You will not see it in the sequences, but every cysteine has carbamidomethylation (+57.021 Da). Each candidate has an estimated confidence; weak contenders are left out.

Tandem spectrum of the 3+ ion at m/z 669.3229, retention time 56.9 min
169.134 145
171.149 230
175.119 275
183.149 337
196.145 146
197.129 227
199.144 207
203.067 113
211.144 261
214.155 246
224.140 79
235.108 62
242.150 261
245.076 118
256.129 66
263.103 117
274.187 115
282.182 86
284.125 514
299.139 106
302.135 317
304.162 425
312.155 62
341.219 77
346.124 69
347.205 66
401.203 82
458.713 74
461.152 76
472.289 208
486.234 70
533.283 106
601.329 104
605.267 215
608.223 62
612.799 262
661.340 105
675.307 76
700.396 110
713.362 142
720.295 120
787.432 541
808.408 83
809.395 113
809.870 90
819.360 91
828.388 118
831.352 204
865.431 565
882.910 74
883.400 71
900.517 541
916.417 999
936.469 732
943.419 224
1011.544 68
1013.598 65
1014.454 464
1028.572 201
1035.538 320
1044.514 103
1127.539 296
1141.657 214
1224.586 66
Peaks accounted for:
y1 +R 175.12
y2 +E 304.16
y4 +WD 605.27
y5 +D 720.30
y6 +V 819.36
y7 +P 916.42
y7++ 458.71
y8 +K 1044.51
y14++ 882.91
b2 +QI 242.15
b2-H2O 224.14
b4-H2O 486.23
b7-H2O 831.35
a2 214.16
int PVD 312.16
int DET 346.12
int DETD 461.15
Putative IDs:
1) QIFDETDLKPVDWDER 0.99
Calculated mass: 2004.9429 Da
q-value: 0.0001
Likely interfering peptide: DSVVAGFQWATR, charge 2, m/z 668.84; its peaks: b2 203.07, b3 302.14, y3 347.21, b4 401.20, y4 533.28, y5 661.34, y6 808.41, y7 865.43, y8 936.47, y9 1035.54

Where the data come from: Peptides were produced with trypsin as the protease. The experiment used HCD for fragmentation.